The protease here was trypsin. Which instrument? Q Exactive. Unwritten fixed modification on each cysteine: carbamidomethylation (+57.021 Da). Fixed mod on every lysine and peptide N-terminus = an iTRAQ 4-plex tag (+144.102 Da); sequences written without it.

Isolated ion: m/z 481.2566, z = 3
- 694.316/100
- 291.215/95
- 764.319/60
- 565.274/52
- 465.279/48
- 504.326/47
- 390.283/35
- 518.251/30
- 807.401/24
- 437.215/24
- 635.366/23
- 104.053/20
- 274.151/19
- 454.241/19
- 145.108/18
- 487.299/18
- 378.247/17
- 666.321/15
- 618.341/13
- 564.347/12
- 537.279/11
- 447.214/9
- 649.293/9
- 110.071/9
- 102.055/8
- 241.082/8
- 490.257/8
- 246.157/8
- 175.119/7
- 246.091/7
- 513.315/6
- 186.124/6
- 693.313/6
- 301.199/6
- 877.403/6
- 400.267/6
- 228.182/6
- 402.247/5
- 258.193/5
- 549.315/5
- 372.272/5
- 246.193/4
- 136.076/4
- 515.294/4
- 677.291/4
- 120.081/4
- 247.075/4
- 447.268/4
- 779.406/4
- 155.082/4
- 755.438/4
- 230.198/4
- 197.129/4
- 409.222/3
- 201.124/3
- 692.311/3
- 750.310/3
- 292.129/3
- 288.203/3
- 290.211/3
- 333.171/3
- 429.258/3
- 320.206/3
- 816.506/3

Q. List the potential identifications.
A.
1. EYQELMNVK	99%

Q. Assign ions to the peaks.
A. b4 at 694.316, y1 at 291.215, b3 at 565.274, y3 at 504.326, y2 at 390.283, b5 at 807.401, b2 at 437.215, y4 at 635.366, imm(M) at 104.053, b1 at 274.151, whole tag at 145.108, y3-NH3 at 487.299, a4 at 666.321, y4-NH3 at 618.341, a3 at 537.279, imm(E) at 102.055, a1 at 246.157, internal-MN at 246.091, y2-H2O at 372.272, imm(Y) at 136.076, b4-NH3 at 677.291, a5 at 779.406, a2 at 409.222, internal-YQ at 292.129

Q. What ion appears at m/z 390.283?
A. The annotation at m/z 390.283 is y2, which stands for the last 2 residues (VK), charge 1+.